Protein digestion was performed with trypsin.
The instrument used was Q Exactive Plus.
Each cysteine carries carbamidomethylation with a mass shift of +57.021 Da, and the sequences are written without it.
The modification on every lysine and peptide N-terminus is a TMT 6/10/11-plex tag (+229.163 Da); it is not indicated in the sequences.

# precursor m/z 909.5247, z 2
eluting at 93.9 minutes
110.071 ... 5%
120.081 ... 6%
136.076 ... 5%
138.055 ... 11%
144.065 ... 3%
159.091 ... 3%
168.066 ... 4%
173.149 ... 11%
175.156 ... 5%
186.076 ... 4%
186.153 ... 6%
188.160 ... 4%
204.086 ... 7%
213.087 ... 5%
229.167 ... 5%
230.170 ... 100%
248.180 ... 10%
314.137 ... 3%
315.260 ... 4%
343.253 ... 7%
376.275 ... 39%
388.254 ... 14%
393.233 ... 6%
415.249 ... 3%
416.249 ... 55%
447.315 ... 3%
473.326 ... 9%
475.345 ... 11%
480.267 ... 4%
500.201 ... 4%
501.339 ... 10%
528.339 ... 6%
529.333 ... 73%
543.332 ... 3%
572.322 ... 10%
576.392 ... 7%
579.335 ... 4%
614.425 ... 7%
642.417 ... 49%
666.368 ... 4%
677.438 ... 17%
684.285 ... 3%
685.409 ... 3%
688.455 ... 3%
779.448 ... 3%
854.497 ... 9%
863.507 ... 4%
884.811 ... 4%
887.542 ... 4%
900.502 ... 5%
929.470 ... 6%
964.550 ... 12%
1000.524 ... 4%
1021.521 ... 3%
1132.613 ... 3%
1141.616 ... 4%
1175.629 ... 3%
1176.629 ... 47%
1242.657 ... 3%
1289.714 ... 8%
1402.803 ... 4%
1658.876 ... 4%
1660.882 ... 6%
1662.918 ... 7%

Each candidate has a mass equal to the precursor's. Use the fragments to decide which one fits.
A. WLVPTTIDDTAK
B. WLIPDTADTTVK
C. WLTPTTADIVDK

WLIPDTADTTVK, labeled B.

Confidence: 99%
Assigned peaks: 159.091 -> W immonium | 213.087 -> internal-PD | 230.170 -> intact tag | 314.137 -> internal-PDT | 376.275 -> y1 | 388.254 -> a1 | 416.249 -> b1 | 475.345 -> y2 | 500.201 -> internal-PDTAD | 501.339 -> a2 | 529.333 -> b2 | 576.392 -> y3 | 614.425 -> a3 | 642.417 -> b3 | 677.438 -> y4 | 854.497 -> b5 | 863.507 -> y6 | 964.550 -> y7 | 1141.616 -> b8 | 1176.629 -> y9 | 1242.657 -> b9 | 1289.714 -> y10 | 1402.803 -> y11